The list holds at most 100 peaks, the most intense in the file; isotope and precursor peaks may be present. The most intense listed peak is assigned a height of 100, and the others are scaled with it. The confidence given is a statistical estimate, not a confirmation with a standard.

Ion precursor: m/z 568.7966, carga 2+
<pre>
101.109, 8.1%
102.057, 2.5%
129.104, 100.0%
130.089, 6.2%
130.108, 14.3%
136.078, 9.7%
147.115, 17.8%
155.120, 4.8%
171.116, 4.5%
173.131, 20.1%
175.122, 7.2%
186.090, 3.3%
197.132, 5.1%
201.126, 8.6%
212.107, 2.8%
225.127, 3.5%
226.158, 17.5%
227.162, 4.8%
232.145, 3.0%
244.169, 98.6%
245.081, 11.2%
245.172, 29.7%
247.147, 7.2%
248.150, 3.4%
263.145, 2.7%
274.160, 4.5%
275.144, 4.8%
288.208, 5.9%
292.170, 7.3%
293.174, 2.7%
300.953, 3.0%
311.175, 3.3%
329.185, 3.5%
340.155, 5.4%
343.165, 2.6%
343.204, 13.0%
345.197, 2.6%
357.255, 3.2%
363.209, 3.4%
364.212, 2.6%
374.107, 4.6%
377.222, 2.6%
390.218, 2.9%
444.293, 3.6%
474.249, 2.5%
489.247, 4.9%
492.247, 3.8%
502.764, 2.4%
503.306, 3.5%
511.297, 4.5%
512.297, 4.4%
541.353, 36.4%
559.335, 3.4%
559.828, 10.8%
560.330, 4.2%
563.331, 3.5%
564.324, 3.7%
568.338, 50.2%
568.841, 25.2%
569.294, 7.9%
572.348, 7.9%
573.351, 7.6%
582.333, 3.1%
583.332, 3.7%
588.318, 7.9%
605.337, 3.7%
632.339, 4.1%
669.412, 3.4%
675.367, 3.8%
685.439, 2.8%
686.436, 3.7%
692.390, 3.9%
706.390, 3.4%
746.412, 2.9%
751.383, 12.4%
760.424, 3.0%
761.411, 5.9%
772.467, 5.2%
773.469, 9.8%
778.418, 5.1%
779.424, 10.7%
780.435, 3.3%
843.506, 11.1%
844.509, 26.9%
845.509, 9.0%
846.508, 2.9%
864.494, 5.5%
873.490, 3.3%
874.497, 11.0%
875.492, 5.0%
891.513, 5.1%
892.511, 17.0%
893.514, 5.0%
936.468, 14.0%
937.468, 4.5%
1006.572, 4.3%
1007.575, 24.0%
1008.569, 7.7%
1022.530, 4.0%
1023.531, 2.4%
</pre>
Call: SLGQYVQEGR
ID confidence: 0.85
Alternatives: nothing close
Mods: none; Error: +14.5 ppm; Share of listed intensity explained: 10%; Cleavages seen: 6 of 9; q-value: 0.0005; From protein: Glucose-6-phosphate isomerase (pgi, A0A1D2LA04); Neutral mass: 1135.579 Da; Residues whose order the peaks leave open: S1-L2, G3-Q4, Q7-E8
Fragment annotation: 175.122 is y1 | 232.145 is y2 | 489.247 is y4 | 588.318 is y5 | 751.383 is y6 | 936.468 is y8 | 201.126 is b2 | 173.131 is a2 | 102.057 is imm(E) | 136.078 is imm(Y) | 937.468 is y8 isotope

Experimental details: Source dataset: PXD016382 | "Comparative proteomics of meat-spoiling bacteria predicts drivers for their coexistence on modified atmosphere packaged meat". Conditions of this sample: material: bacterial cells; medium: meat simulation medium; time: exponential growth phase. Digested with trypsin. How were the spectra acquired? On Q Exactive HF-X, using HCD.